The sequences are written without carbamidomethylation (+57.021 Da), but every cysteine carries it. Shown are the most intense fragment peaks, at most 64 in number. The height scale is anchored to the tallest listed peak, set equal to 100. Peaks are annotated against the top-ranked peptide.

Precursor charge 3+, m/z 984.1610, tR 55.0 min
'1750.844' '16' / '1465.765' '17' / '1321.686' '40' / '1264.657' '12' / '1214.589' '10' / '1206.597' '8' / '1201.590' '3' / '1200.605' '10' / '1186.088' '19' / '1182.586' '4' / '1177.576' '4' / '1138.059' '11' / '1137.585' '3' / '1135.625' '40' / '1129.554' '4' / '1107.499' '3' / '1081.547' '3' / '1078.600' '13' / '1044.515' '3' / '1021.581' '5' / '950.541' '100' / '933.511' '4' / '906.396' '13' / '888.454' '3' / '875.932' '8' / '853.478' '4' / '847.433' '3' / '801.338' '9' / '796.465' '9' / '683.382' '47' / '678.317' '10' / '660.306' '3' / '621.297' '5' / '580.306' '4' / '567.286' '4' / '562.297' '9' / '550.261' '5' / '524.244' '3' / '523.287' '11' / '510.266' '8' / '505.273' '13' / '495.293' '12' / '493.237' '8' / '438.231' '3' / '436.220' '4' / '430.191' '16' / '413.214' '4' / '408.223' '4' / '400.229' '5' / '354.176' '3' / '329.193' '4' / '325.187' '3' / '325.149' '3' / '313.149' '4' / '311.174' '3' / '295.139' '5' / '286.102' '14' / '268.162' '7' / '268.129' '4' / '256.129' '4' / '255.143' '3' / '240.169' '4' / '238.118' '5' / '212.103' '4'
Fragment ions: [(329.193, "y3+ +GPR"), (400.229, "y4+ +A"), (683.382, "y7+ +P[Oxidation]GI"), (796.465, "y8+ +L"), (853.478, "y9+ +G"), (950.541, "y10+ +P"), (1021.581, "y11+ +A"), (1078.600, "y12+ +G"), (1135.625, "y13+ +G"), (1264.657, "y14+ +E"), (1321.686, "y15+ +G"), (1044.515, "y23++"), (1129.554, "y25++ +P[Oxidation]G"), (1186.088, "y26++ +P[Oxidation]"), (1214.589, "y27++ +G"), (256.129, "b3+ +GPT"), (313.149, "b4+ +G"), (523.287, "b6+ +PI"), (580.306, "b7+ +G"), (255.143, "y2-NH3+"), (933.511, "y10-NH3+"), (1177.576, "y26-NH3++"), (238.118, "b3-H2O+"), (295.139, "b4-H2O+"), (505.273, "b6-H2O+"), (562.297, "b7-H2O+"), (495.293, "a6+"), (268.129, "int(P[Oxidation]GP)"), (286.102, "int(P[Oxidation]GD)"), (325.187, "int(GPIG)"), (354.176, "int(PAGQ)"), (430.191, "int(DKGE)"), (438.231, "int(PGLP[Oxidation]G)"), (524.244, "int(P[Oxidation]GPAGQ)")]
Rank 1: GPTGPIGP[Oxidation]P[Oxidation]GPAGQP[Oxidation]GDKGEGGAPGLP[Oxidation]GIAGPR
Assignment confidence: 50%
Could also be: GPTGPIGPP[Oxidation]GP[Oxidation]AGQP[Oxidation]GDKGEGGAPGLP[Oxidation]GIAGPR 15%; GPTGPIGP[Oxidation]PGP[Oxidation]AGQP[Oxidation]GDKGEGGAPGLP[Oxidation]GIAGPR 5%
Positional isomers that this scan does not fully resolve.
Precursor neutral mass: 2949.461 Da

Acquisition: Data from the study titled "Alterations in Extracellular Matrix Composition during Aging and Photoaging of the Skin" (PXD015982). This sample is of Homo sapiens origin. Sample details: material: skin, forearm (sun-exposed); extract: insoluble ECM fraction (CNBr digest). enzyme=trypsin. Mass spectrometer used: LTQ Orbitrap Velos.